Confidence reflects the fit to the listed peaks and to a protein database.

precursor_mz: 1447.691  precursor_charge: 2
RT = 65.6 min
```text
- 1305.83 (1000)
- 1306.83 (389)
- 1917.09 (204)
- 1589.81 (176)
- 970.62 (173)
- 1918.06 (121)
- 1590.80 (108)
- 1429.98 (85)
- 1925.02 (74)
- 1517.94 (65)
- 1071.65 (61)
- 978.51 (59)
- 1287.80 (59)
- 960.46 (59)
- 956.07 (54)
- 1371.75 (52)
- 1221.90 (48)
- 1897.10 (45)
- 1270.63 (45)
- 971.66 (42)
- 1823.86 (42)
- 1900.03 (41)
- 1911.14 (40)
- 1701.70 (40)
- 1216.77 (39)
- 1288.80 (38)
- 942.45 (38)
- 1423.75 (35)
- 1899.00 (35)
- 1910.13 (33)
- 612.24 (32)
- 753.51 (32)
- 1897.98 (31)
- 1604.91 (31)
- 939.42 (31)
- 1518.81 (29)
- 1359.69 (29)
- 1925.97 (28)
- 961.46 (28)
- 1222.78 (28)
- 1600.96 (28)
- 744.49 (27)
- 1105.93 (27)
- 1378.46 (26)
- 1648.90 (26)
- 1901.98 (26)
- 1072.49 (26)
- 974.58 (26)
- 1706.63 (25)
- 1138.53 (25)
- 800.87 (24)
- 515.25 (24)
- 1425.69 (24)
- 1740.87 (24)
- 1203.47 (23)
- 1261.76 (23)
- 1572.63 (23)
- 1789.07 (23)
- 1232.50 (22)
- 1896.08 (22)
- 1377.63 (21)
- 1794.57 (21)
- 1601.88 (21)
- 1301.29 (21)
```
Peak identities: 744.49 y6; 970.62 y8 +PE; 1071.65 y9 +T; 1305.83 y11 +PH; 1517.94 y13 +PD; 1604.91 y14 +S; 1917.09 y17 +PNT; 978.51 b9; 1377.63 b13; 1589.81 b15 +PD; 1823.86 b17 +PH; 1925.02 b18 +T; 1287.80 y11-H2O; 960.46 b9-H2O; 1359.69 b13-H2O; 971.66 y8 isotope; 1072.49 y9 isotope; 1306.83 y11 isotope; 1518.81 y13 isotope; 1590.80 b15 isotope; 1918.06 y17 isotope; 1925.97 b18 isotope
Rank 1: GGWTTIC[Carbamidomethyl]AMPNTSPDPHTPELLTELR
How sure: probable
Runners-up: none in contention
Modified residues: carbamidomethylation on C7
Molecular formula: C125H196N34O41S2
Share of listed intensity explained: 68%
Bond coverage: 7 of 25
Species: Cutibacterium granulosum

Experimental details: The sample originates from Cutibacterium granulosum DSM 20700. The proteins had been digested by trypsin. These are CID spectra acquired on Orbitrap Fusion Lumos. Fragment tolerance: 0.5 m/z.